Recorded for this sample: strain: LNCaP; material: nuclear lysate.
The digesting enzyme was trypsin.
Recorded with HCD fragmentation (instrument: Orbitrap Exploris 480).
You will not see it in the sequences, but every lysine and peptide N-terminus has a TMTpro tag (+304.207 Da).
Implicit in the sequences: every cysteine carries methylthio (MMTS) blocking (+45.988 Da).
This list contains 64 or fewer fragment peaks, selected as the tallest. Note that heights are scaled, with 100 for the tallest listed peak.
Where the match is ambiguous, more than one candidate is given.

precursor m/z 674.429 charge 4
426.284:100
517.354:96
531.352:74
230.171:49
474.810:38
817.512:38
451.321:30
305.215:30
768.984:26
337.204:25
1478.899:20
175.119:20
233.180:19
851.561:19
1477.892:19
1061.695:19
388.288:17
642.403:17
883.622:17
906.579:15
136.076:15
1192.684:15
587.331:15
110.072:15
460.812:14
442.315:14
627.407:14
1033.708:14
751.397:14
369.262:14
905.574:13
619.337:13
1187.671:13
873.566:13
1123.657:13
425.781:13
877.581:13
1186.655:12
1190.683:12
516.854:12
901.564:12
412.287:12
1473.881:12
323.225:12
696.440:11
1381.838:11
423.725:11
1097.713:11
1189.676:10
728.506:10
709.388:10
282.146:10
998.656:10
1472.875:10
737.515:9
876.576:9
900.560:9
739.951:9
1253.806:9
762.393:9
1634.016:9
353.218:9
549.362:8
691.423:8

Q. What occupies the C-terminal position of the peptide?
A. Lysine [K].

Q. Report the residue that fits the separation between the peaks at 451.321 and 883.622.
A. The two peaks differ by 432.301; this matches lysine (K) with a TMTpro tag, residue mass 432.302.

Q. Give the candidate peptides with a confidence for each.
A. KNPLPPSVGVVDKK, probability 99%

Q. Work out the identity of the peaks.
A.
* 426.28 = b2++
* 531.35 = b4++
* 474.81 = b3++
* 817.51 = y10++
* 451.32 = y1+
* 305.22 = cleaved tag
* 768.98 = y9++
* 851.56 = b2+
* 1061.70 = b4+
* 883.62 = y2+
* 442.32 = y2++
* 627.41 = y6++
* 1033.71 = a4+
* 369.26 = b1++
* 1097.71 = y4+
* 282.15 = int. PPS
* 998.66 = y3+
* 737.52 = b1+
* 1253.81 = y6+
* 1634.02 = y10+
* 549.36 = y4++

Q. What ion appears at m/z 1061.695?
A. The annotation at m/z 1061.695 is b4+, which stands for the first 4 residues (KNPL), charge 1+.

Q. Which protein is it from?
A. SERPINE1 mRNA-binding protein 1 (SERBP1, Q8NC51), residues 79 to 92.